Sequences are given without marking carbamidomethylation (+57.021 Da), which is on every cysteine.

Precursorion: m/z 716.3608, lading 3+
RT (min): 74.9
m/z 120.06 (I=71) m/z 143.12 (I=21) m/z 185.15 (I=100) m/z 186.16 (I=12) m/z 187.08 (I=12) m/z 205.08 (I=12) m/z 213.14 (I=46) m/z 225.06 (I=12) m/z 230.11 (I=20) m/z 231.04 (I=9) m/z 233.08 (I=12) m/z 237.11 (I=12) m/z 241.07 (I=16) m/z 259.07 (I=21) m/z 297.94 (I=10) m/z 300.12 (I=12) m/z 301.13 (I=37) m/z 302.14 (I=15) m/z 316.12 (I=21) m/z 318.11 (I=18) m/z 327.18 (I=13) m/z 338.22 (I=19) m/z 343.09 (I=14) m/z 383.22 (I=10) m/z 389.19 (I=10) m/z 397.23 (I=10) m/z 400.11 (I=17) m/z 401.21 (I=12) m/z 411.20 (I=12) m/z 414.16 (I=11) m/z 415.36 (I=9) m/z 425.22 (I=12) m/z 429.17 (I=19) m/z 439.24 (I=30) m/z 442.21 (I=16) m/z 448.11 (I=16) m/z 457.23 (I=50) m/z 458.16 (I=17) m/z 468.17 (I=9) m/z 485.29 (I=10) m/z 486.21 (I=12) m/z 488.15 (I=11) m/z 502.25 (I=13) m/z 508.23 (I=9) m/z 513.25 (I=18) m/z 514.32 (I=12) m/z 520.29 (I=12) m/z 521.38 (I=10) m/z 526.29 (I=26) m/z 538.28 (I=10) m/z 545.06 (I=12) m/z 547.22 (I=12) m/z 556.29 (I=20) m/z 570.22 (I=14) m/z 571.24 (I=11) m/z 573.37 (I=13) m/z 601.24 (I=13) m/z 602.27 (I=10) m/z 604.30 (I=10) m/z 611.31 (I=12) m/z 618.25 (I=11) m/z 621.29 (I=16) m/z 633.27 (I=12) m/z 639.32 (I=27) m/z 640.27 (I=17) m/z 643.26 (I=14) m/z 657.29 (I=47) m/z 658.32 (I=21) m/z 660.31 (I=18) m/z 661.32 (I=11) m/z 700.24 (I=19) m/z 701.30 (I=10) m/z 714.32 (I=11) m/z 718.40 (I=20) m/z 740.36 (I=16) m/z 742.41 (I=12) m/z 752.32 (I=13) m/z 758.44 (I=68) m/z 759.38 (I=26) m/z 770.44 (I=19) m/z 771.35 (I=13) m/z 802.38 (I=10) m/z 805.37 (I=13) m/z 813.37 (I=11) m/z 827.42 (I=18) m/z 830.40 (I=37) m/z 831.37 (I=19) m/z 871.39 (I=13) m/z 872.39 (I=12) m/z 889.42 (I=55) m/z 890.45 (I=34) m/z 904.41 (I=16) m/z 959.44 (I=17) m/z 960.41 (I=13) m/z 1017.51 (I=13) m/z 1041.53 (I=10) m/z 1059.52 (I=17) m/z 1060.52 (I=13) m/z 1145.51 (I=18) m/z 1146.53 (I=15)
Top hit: VINDAFGIEEGLMTTVHSLT
Reliability: 0.99
Precursor error: -0.5 ppm
Protein match: Glyceraldehyde-3-phosphate dehydrogenase 3 (TDH3, P00359)
Species: Saccharomyces cerevisiae
Peptide ends: one end was not made by the enzyme
What each peak is: 233.08 y2, 457.23 y4, 556.29 y5, 657.29 y6, 758.44 y7, 889.42 y8, 1059.52 y10, 213.14 b2, 327.18 b3, 442.21 b4, 513.25 b5, 660.31 b6, 830.40 b8, 959.44 b9, 1145.51 b11, 573.37 b11++, 439.24 y4-H2O, 538.28 y5-H2O, 639.32 y6-H2O, 740.36 y7-H2O, 871.39 y8-H2O, 425.22 b4-NH3, 643.26 b6-NH3, 813.37 b8-NH3, 185.15 a2, 485.29 a5, 458.16 y4 isotope, 658.32 y6 isotope, 759.38 y7 isotope, 831.37 b8 isotope, 890.45 y8 isotope, 960.41 b9 isotope, 1060.52 y10 isotope, 1146.53 b11 isotope

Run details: Sample organism: Saccharomyces cerevisiae. Sample details: material: chromatin fraction. Proteolysis was carried out with trypsin. Instrument used: Orbitrap Fusion. Fragmentation used: HCD. MS2 resolution: low (0.5 m/z tolerance).